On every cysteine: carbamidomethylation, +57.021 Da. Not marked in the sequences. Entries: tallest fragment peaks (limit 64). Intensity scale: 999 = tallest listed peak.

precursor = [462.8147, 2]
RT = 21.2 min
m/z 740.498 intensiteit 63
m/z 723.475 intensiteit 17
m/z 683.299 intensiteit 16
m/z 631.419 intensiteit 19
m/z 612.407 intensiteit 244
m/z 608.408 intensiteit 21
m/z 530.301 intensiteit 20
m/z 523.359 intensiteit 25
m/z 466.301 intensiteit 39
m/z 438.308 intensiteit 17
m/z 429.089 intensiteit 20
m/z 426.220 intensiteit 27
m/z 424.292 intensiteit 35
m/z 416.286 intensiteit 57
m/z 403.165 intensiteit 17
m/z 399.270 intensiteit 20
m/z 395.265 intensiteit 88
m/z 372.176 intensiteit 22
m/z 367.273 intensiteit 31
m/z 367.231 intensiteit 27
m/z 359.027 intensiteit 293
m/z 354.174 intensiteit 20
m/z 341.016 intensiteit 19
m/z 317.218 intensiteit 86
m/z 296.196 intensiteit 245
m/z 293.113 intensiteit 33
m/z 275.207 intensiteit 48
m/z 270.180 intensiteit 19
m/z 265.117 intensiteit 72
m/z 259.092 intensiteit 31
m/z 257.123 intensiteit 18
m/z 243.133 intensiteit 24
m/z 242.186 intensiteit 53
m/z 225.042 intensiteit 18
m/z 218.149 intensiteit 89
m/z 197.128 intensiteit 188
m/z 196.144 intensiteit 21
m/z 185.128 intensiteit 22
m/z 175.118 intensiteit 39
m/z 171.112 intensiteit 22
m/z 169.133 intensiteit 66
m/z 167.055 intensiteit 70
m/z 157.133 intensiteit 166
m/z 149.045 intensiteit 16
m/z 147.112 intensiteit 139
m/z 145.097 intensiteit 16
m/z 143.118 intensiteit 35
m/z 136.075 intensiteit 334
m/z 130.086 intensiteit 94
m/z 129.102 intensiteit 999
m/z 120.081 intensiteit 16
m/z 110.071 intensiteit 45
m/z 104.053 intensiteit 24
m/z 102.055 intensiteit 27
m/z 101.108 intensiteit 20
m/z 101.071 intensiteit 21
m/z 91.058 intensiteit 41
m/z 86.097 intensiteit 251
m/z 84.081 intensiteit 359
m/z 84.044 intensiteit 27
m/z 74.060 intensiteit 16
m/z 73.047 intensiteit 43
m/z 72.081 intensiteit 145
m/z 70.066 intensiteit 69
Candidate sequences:
* ALKPVVVAK	0.99
Modifications: none
Elemental formula: C44H81N11O10
Theoretical neutral mass: 923.6168 Da
Precursor error: -2.1 ppm
Bonds covered: 6 of 8
Fragment annotation:
147.112 → y1
218.149 → y2
317.218 → y3
416.286 → y4
612.407 → y6
740.498 → y7
185.128 → b2
608.408 → b6
129.102 → y1-H2O
130.086 → y1-NH3
723.475 → y7-NH3
296.196 → b3-NH3
197.128 → b4-NH3 2+
157.133 → a2
270.180 → int(VVA)
395.265 → int(PVVV)
424.292 → int(KPVV)
438.308 → int(LKPV)
466.301 → int(PVVVA)
70.066 → imm P
72.081 → imm V
84.081 → imm K-NH3
86.097 → imm L/I
101.108 → imm K

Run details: The sample was prepared from Schistosoma mansoni. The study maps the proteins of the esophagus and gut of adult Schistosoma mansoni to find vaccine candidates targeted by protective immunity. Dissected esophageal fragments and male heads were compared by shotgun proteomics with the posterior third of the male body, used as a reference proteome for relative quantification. Experimental condition: material: male head; time: adult, 45 days after mouse infection; sex: male. The digest was prepared with trypsin.